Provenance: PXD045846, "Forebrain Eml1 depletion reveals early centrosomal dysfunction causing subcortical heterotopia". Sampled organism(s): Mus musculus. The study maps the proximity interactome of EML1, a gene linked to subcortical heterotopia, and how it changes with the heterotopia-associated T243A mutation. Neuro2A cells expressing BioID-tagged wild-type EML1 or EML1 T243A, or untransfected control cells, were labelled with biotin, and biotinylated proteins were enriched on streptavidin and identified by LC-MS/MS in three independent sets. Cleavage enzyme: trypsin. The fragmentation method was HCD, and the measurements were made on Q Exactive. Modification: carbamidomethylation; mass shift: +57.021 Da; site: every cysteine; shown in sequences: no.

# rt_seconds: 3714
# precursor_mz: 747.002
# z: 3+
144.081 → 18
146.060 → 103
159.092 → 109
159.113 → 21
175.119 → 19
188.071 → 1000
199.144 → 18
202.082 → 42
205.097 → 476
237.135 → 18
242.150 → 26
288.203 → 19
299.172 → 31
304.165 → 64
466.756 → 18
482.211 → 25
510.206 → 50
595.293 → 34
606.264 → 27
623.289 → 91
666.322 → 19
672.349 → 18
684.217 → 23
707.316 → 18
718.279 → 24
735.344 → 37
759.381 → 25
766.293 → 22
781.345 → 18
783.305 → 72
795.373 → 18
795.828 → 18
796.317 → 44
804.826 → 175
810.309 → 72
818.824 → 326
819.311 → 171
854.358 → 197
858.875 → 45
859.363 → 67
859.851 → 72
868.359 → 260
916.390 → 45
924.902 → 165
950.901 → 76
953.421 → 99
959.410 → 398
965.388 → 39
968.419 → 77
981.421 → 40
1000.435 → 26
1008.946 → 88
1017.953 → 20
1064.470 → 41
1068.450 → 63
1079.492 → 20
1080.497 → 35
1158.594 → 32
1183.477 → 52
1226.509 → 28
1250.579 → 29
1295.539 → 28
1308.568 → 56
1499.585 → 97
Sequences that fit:
- SNGGGHLCAVDDSNDHVLSVW 99%
Mods: only the fixed ones
Formula: C93H139N29O34S
Monoisotopic mass: 2237.9760 Da
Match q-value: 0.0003
Protein match: Echinoderm microtubule-associated protein-like 1 (Eml1, Q05BC3)
Neutral mass: 2237.984 Da
Interpreted peaks:
159.092,Imm-W
202.082,b2
205.097,y1
237.135,int HV
304.165,y2
482.211,a6
510.206,b6
595.293,a7
606.264,b7-NH3
623.289,b7
766.293,b8-NH3
810.309,b16-NH3++
818.824,b16++
854.358,b9
859.363,b17-H2O++
859.851,b17-NH3++
868.359,b17++
916.390,b18-NH3++
924.902,b18++
953.421,b10
959.410,b19-H2O++
968.419,b19++
1008.946,b20-H2O++
1017.953,b20++
1068.450,b11
1183.477,b12
1499.585,b15